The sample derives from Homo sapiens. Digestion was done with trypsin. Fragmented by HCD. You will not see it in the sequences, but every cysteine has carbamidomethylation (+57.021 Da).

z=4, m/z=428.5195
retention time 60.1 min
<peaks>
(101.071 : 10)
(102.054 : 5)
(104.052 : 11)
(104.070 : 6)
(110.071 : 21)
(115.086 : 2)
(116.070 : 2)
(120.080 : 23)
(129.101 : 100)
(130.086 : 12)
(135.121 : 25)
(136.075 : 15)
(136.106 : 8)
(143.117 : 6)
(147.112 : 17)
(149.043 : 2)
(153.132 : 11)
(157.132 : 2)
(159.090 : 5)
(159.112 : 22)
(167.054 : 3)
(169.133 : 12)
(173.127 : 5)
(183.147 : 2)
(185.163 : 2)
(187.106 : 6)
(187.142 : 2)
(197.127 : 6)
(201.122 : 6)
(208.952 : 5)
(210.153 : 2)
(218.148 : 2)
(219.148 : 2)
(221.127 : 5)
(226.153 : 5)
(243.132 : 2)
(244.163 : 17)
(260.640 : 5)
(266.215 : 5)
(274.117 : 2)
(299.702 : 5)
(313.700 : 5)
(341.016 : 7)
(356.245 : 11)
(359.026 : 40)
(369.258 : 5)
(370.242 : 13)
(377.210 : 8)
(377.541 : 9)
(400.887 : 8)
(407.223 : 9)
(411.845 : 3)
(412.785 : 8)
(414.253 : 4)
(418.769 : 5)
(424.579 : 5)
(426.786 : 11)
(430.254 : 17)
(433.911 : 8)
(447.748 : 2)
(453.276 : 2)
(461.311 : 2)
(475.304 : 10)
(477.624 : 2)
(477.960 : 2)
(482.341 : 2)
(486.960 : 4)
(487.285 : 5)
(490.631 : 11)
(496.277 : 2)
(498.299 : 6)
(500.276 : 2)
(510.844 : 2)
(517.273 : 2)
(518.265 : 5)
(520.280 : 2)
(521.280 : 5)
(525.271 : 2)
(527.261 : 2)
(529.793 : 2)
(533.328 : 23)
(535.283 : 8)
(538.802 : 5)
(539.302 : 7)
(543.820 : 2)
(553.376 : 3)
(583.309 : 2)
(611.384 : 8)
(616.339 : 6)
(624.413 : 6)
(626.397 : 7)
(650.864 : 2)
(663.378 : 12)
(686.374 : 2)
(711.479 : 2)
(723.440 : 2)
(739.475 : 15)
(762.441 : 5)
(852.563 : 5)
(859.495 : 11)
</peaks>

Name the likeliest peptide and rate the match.
LKERVLIPVKQYPK, probability 0.99

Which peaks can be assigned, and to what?
imm Q (101.071), imm E (102.054), y1-H2O (129.101), y1-NH3 (130.086), imm Y (136.075), y1 (147.112), y2-H2O (226.153), y2 (244.163), b5²⁺ (313.700), int RVL (369.258), b6²⁺ (370.242), y3 (407.223), b7²⁺ (426.786), y7²⁺ (430.254), int PVKQ (453.276), b8²⁺ (475.304), int RVLI (482.341), y12³⁺ (490.631), int ERVL (498.299), y4-H2O (517.273), y4-NH3 (518.265), y13³⁺ (533.328), y4 (535.283), int PVKQY (616.339), b5 (626.397), y5 (663.378), a6 (711.479), b6 (739.475), y6 (762.441), b7 (852.563), y7 (859.495)

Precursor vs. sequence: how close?
The expected m/z is 428.5212, making the error -3.9 ppm.